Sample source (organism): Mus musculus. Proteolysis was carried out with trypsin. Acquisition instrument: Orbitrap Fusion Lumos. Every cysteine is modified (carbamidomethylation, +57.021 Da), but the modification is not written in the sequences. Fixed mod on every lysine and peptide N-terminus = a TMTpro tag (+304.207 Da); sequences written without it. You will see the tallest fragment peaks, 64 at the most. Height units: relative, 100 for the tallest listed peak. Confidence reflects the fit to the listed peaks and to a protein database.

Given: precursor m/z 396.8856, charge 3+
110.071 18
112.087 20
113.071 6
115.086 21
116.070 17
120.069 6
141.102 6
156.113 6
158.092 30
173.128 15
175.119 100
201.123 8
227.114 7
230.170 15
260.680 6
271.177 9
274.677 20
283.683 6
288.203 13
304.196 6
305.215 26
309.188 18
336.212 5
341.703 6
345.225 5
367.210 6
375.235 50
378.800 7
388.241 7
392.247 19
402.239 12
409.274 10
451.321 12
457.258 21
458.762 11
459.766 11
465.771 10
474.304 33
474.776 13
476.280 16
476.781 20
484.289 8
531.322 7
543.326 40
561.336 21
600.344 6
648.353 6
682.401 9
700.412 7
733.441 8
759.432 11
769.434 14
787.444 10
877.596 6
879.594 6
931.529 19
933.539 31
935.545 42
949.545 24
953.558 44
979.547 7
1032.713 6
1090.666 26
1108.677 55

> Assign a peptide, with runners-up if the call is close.
* SRS[Phospho]VSLR 98%

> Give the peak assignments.
m/z 175.119: y1
m/z 375.235: y3
m/z 543.326: y5-98
m/z 474.304: y4
m/z 158.092: y1-17
m/z 305.215: cleaved tag
m/z 274.677: b2(2+)
m/z 112.087: Imm-R-17
m/z 392.247: b1
m/z 309.188: b3-98(2+)
m/z 288.203: y2
m/z 402.239: b5-98(2+)
m/z 271.177: y2-17
m/z 531.322: b2-17